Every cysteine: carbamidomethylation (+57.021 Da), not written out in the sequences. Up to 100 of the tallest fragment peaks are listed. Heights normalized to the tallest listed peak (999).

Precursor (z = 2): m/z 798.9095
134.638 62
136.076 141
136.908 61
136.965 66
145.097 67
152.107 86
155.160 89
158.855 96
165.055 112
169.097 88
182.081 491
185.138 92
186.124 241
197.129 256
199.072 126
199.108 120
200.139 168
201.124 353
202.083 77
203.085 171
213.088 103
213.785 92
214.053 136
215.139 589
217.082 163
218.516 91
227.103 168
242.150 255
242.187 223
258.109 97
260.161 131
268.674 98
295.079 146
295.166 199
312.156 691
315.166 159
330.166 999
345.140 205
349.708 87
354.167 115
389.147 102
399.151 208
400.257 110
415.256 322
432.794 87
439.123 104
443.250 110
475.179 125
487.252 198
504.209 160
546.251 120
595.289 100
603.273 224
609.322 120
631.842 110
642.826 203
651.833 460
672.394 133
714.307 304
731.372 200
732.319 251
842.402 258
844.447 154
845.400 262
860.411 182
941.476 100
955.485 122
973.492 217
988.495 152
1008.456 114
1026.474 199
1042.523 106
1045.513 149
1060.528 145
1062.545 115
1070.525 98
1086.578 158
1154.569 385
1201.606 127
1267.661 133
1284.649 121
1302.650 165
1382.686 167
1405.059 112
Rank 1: ITDIKTNSDGKELY - 0.99
Mods: none; Calculated mass: 1595.8043 Da; Explained intensity: 42%; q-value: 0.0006; Residues whose order the peaks leave open: I1-T2, N7-D9, K11-E12
Peak labels: immonium Y = 136.08, y1 = 182.08, b2-H2O = 197.13, b2 = 215.14, y2 = 295.17, b3-H2O = 312.16, int(GKE) = 315.17, b3 = 330.17, a4 = 415.26, b4 = 443.25, y5 = 609.32, b12-H2O^2 = 642.83, b12^2 = 651.83, b6 = 672.39, b9 = 988.50, y9-H2O = 1008.46, y9 = 1026.47, b10 = 1045.51, y10 = 1154.57, y11 = 1267.66, b12-H2O = 1284.65, b12 = 1302.65, y12 = 1382.69

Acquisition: The origin of the sample is Caenorhabditis elegans. Sample details: strain: syp-4::ha(ie29); gfp::cosa-1(meIs8); genotype: HA-tagged SYP-4, GFP-tagged COSA-1; material: meiotic nuclei from germline; time: young adult (48 hours after L1); medium: peptone-enriched nematode growth medium with E. coli OP50; treatment: bait: anti-HA antibody (SYP-4::HA); extract: anti-HA immunoprecipitation, in-gel digestion. The protease used was chymotrypsin.